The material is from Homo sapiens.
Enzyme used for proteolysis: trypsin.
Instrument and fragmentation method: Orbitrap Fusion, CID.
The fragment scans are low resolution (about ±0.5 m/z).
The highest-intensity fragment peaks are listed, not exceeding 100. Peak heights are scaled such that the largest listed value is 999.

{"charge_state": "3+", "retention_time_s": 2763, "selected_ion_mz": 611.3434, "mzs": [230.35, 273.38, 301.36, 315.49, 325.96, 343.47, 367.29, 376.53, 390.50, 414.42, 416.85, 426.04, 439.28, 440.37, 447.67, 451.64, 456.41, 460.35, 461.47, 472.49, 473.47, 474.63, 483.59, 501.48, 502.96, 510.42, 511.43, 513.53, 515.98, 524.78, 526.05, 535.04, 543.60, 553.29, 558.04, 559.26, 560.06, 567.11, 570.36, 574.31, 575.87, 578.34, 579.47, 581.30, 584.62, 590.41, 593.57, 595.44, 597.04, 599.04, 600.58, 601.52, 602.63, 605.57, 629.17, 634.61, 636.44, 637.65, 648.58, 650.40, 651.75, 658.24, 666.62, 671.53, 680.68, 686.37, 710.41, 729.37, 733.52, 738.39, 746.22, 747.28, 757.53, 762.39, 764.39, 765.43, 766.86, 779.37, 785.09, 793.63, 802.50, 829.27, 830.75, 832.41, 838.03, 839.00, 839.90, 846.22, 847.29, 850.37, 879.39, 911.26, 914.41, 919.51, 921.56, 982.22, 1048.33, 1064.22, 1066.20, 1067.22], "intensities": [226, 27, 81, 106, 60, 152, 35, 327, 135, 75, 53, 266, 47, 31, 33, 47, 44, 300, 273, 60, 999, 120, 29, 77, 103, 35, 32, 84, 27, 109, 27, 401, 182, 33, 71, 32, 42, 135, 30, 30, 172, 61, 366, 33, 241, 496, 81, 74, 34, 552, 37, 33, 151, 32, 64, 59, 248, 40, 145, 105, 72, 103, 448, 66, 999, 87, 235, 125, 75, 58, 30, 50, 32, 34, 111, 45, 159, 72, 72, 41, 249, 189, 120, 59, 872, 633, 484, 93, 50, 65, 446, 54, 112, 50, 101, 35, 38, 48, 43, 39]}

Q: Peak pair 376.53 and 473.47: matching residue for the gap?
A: The residue matching the gap of 96.94 is proline (P), residue mass 97.05.

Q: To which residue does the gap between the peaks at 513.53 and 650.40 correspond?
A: They sit 136.87 apart, and that matches histidine (H) (residue mass 137.06).

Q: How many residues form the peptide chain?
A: A total of 12 residues.

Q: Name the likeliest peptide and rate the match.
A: (tmt)-GILHEAAM(ox)QYPK(tmt)
Assignment confidence: very high, 99%

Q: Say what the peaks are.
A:
mz,ion
376.53,y1
390.50,b5++
426.04,b6++
473.47,y2
474.63,y2 isotope
513.53,b3
535.04,b8++
599.04,b9++
636.44,y3
650.40,b4
680.68,b10++
729.37,b11++
921.56,b7

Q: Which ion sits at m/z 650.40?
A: You are looking at b4 at m/z 650.40, which corresponds to the first 4 residues (GILH), charge 1+.